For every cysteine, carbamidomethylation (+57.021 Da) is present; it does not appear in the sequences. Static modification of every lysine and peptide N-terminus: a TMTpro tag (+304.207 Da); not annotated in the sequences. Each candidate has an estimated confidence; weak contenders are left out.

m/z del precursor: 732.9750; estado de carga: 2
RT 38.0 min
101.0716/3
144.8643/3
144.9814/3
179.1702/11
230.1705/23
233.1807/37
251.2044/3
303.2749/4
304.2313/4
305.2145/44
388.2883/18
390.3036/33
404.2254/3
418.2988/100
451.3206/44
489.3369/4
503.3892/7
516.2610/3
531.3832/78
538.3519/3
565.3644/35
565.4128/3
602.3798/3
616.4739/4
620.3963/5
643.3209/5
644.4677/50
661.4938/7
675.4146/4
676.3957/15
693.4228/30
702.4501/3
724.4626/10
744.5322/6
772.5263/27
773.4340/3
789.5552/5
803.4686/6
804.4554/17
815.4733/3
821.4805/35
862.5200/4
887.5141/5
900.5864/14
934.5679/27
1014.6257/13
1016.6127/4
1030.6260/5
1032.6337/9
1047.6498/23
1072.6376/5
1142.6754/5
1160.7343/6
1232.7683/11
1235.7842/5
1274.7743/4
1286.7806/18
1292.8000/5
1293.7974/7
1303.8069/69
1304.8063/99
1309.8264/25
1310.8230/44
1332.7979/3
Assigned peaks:
* 101.07 = imm. Q
* 305.21 = tag ion
* 390.30 = a1
* 418.30 = b1
* 451.32 = y1
* 503.39 = a2
* 531.38 = b2
* 565.36 = y2
* 616.47 = a3
* 644.47 = b3
* 675.41 = y3-H2O
* 676.40 = y3-NH3
* 693.42 = y3
* 724.46 = precursor-NH3++
* 744.53 = a4
* 772.53 = b4
* 803.47 = y4-H2O
* 804.46 = y4-NH3
* 821.48 = y4
* 900.59 = b5
* 934.57 = y5
* 1014.63 = b6
* 1030.63 = y6-NH3
* 1047.65 = y6
Best hit: LLLQQNK (prob. 0.90); LLIQQNK (prob. 0.10)
These differ only by I and L, which have the same mass.
Elemental formula: C54[13C]14H119N13[15N]4O17
Calculated monoisotopic mass: 1463.9321 Da
Share of listed intensity explained: 56%
Cleavages seen: 6 of 6
Observed mass: 1463.935 Da

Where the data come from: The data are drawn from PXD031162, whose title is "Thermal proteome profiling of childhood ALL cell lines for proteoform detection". The sample under study is from Homo sapiens. Cells heated 3 min at 8 temperatures (41–63 °C), freeze-thaw lysis, soluble fraction digested with Lys-C/trypsin, TMTpro 16-plex labeled (two cell lines per set), HiRIEF fractionation (pI 3-10), nanoLC C18 on Q Exactive HF, DDA top5 HCD. Experimental condition: material: cells; health: childhood B cell precursor acute lymphoblastic leukemia; extract: soluble protein after heat treatment; fraction: 56. Proteolytic enzyme: trypsin. Measured on Q Exactive HF (HCD).